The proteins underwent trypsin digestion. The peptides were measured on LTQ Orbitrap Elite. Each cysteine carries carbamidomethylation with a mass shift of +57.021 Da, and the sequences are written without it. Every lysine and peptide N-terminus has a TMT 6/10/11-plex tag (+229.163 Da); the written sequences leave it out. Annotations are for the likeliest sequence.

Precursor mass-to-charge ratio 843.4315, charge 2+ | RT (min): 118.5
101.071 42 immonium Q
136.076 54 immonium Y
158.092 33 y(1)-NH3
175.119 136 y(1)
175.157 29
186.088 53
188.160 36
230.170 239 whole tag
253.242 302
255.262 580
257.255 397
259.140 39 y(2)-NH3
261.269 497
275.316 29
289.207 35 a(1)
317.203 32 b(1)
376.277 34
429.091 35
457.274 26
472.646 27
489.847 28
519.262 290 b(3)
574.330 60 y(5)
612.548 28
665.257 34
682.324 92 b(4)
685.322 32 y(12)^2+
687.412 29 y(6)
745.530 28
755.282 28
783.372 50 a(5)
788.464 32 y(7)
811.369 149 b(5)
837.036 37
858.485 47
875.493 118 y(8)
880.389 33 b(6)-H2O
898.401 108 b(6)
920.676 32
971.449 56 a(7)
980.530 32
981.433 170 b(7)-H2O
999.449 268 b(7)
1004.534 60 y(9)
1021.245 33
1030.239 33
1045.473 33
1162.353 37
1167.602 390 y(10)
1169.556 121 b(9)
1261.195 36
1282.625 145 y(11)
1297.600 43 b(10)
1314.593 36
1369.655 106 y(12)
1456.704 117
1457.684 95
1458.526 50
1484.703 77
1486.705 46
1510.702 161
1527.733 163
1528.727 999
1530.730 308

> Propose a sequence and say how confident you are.
1. SSDYESTIGQLTR | confident